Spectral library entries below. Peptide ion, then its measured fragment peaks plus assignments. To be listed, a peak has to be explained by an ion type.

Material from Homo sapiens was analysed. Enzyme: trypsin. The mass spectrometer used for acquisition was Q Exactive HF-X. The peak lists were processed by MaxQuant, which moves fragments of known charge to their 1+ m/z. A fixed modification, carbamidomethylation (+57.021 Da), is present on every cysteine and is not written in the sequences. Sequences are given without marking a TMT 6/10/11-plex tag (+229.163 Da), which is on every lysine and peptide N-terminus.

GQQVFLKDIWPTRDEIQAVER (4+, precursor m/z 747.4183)
#1 m=230.171 h=100 <whole tag>
#2 m=175.120 h=35 <y1>
#3 m=120.081 h=33 <immonium F>
#4 m=1374.819 h=20 <b8>
#5 m=101.071 h=13 <immonium Q>
#6 m=159.092 h=12 <immonium W>
#7 m=543.310 h=11 <b3>
#8 m=102.055 h=10 <immonium E>
#9 m=1612.847 h=7 <y13>
#10 m=642.379 h=7 <b4>
#11 m=158.093 h=7 <y1-NH3>
#12 m=112.087 h=6 <immonium R-NH3>
#13 m=789.448 h=5 <b5>
#14 m=715.411 h=5 <y6>
#15 m=415.251 h=5 <b2>
#16 m=1296.659 h=5 <y11-NH3>
#17 m=287.193 h=4 <b1>
#18 m=844.455 h=4 <y7>
#19 m=387.256 h=3 <a2>
#20 m=2272.258 h=3 <b15>
Match confidence: almost certain

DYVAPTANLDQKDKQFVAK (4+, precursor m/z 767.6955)
#1 m=3067.769 h=100 <parent>
#2 m=230.171 h=43 <whole tag>
#3 m=678.368 h=30 <b4>
#4 m=1779.114 h=29 <y9>
#5 m=1178.769 h=27 <y6>
#6 m=607.330 h=22 <b3>
#7 m=345.198 h=20 <b1>
#8 m=2390.407 h=18 <y15>
#9 m=508.262 h=17 <b2>
#10 m=447.314 h=13 <y2>
#11 m=376.277 h=11 <y1>
#12 m=2461.445 h=9 <y16>
#13 m=1890.004 h=8 <b13>
#14 m=1762.090 h=7 <y9-NH3>
#15 m=546.383 h=6 <y3>
#16 m=693.452 h=6 <y4>
#17 m=136.076 h=6 <immonium Y>
#18 m=480.267 h=6 <a2>
#19 m=1289.659 h=5 <b10>
#20 m=579.335 h=5 <a3>
#21 m=2121.270 h=5 <y12>
#22 m=2375.323 h=4 <b15>
#23 m=2007.228 h=4 <y11>
#24 m=1293.797 h=4 <y7>
#25 m=2522.392 h=3 <b16>
#26 m=2621.463 h=3 <b17>
#27 m=2192.303 h=3 <y13>
#28 m=1895.146 h=3 <y10 M+1>
#29 m=2494.401 h=3 <a16>
#30 m=876.468 h=3 <b6>
#31 m=1651.058 h=3 <y8>
#32 m=2247.265 h=3 <b14>
#33 m=1061.547 h=3 <b8>
#34 m=181.098 h=3 <PT-H2O internal>
#35 m=650.373 h=2 <a4>
#36 m=1894.141 h=2 <y10>
#37 m=2347.330 h=2 <a15>
#38 m=235.145 h=2 <YV-CO internal>
#39 m=252.135 h=2 <APT-H2O internal>
#40 m=263.140 h=2 <YV internal>
#41 m=384.189 h=2 <PTAN internal>
#42 m=2373.386 h=2 <y15-NH3>
#43 m=171.113 h=2 <VA internal>
#44 m=858.458 h=2 <b6-H2O>
#45 m=601.353 h=2 <DQK internal>
#46 m=2293.358 h=2 <y14>
#47 m=199.108 h=2 <PT internal>
#48 m=2560.514 h=2 <y17>
#49 m=612.300 h=1 <PTANLD internal>
#50 m=1877.116 h=1 <y10-NH3>
#51 m=2444.424 h=1 <y16-NH3>
#52 m=270.145 h=1 <APT internal>
#53 m=2692.498 h=1 <b18>
#54 m=929.496 h=1 <b7-H2O>
#55 m=1774.978 h=1 <b12>
#56 m=120.081 h=1 <immonium F>
Match confidence: almost certain